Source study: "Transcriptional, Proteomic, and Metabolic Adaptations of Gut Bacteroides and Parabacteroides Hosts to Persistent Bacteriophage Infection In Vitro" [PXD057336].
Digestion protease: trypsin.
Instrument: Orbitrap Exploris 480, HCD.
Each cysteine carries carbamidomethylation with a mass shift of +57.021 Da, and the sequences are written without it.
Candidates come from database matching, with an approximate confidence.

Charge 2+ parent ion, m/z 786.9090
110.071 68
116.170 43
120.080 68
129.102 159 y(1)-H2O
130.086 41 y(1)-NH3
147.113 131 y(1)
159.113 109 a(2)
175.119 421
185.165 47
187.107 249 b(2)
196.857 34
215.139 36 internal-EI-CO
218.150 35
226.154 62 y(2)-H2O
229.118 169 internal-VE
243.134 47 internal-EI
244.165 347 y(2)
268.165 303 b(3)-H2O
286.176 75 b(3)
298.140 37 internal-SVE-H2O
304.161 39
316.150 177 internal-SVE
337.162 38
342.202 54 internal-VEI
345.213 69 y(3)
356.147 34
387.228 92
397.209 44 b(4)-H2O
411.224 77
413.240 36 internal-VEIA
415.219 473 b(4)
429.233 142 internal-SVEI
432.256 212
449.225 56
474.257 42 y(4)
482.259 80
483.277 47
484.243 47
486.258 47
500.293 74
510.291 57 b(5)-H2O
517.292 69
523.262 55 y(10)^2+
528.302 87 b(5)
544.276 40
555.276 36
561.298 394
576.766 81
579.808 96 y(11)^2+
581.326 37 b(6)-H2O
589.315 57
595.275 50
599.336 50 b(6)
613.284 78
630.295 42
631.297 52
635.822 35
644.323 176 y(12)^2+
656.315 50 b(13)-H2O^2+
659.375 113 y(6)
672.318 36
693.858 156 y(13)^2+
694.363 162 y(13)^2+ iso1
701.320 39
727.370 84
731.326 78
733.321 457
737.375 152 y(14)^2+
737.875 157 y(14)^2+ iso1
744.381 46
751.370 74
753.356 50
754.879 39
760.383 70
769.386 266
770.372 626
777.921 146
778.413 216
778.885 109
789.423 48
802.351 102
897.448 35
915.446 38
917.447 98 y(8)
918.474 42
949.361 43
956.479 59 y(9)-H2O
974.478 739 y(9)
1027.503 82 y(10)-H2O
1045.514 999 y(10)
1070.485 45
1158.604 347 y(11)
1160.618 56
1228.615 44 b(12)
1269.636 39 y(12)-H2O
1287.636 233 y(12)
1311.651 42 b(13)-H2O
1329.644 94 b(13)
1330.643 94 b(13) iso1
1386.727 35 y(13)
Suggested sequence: VSVEIAGEEGKETPK
Confidence in the match: 0.99
Chemical formula: C67H113N17O26
Calculated mass: 1571.8043 Da
Mass error: -0.5 ppm
Matched intensity: 57%
Backbone bonds with an ion: 12 of 14
Measured neutral mass: 1571.803 Da
Order not shown by the fragments: G10-K11